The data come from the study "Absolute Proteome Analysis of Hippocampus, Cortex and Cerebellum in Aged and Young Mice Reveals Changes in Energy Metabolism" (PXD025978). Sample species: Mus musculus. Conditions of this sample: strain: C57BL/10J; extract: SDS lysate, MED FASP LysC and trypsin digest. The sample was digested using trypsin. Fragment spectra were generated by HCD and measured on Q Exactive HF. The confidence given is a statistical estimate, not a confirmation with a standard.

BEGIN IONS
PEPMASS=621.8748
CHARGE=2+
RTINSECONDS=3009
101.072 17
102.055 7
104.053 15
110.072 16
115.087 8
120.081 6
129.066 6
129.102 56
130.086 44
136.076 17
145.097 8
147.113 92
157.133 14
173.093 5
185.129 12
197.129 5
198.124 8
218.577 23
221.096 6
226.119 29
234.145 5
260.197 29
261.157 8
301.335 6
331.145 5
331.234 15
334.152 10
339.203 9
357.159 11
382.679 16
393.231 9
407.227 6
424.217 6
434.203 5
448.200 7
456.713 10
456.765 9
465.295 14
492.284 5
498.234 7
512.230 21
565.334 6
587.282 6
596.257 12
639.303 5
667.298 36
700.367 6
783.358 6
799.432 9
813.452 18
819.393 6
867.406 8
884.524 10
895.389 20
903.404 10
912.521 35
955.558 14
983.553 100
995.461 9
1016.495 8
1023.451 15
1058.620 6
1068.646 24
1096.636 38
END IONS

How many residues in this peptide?
A total of 11 residues.

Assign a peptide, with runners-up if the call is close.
{"LAETRELVAIK": "99%"}

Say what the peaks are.
y1+: 147.113
y2+: 260.197
y3+: 331.234
y8++: 465.295
y9+: 1058.620
y10++: 565.334
b2+: 185.129
b6+: 700.367
b7+: 813.452
b7++: 407.227
b8+: 912.521
b8++: 456.765
b9+: 983.553
b9++: 492.284
b10+: 1096.636
y1-H2O+: 129.102
y1-NH3+: 130.086
a2+: 157.133
a8+: 884.524
a9+: 955.558
a10+: 1068.646
immonium E: 102.055

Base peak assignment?
Peak at m/z 983.553, assigned b9+: the first 9 residues (LAETRELVA), charge 1+.

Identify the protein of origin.
Glycogen synthase kinase-3 alpha (Gsk3a, Q2NL51), residues 138 to 148.